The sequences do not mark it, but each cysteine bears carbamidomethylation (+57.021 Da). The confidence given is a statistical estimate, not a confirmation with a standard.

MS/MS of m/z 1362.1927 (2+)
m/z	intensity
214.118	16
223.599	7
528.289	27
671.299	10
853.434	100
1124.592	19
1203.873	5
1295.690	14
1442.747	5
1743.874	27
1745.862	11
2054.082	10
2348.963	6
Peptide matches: {"VNVDENPVISNTFGIASIPTMMVFK": 0.60}
Neutral mass: 2722.371 Da
Assigned peaks: 214.12 is b2; 671.30 is b6; 853.43 is y7; 1124.59 is y10; 1743.87 is y16

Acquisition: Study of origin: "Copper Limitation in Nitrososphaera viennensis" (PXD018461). Species sampled: Nitrososphaera viennensis EN76. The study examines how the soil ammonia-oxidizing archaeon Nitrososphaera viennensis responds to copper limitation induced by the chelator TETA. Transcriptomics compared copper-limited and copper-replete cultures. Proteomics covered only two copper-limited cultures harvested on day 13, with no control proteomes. The sample: strain: EN76; material: cells; treatment: copper limitation (TETA chelator); time: 13 days; extract: TRIzol protein extract. Peptides were produced with trypsin as the protease. What were the spectra measured on? Q Exactive Plus. Fragment m/z values are singly charged equivalents where a charge could be assigned, and as recorded otherwise.